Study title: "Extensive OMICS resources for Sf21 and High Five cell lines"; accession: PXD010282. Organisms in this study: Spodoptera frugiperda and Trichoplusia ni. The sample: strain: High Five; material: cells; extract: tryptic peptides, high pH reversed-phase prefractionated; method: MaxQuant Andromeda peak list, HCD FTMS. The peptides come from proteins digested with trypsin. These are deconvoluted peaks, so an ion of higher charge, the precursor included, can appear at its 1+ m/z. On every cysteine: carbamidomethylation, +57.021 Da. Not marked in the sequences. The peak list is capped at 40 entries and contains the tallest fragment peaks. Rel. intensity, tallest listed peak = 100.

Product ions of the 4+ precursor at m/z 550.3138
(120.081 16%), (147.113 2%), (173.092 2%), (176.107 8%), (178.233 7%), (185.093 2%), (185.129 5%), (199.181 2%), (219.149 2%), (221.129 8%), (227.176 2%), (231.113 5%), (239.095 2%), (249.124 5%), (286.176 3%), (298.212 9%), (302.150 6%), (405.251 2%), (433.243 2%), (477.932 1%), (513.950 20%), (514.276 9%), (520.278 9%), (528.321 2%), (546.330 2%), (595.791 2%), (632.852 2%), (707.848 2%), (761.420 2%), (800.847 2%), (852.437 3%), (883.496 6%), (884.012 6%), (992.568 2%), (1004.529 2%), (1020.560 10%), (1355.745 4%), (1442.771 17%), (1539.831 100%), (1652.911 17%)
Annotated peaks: 147.113 -> y1 | 520.278 -> y4 | 1355.745 -> y12 | 1442.771 -> y13 | 1539.831 -> y14 | 513.950 -> y14+++ | 1652.911 -> y15 | 883.496 -> y16++ | 249.124 -> b2 | 433.243 -> b4 | 546.330 -> b5 | 761.420 -> y14-H2O++ | 231.113 -> b2-H2O | 302.150 -> b3-H2O | 528.321 -> b5-H2O | 221.129 -> a2 | 405.251 -> a4 | 173.092 -> TA internal | 185.093 -> PS internal | 185.129 -> AL internal | 199.181 -> LL-CO internal | 227.176 -> LL internal | 286.176 -> TAL internal | 298.212 -> ALL internal | 120.081 -> immonium F
Call: FTALLLPSGTHRITGLPFEK (90%)
Molecular formula: C103H164N26O27 | Theoretical neutral mass: 2197.2259 Da | Error: +0.1 ppm | Explained intensity: 81% | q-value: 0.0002 | Source protein: Proliferation-associated protein 2G4 (LOC113500761, A0A7E5W9Y2) | Location: 316-335 | Organism: Trichoplusia ni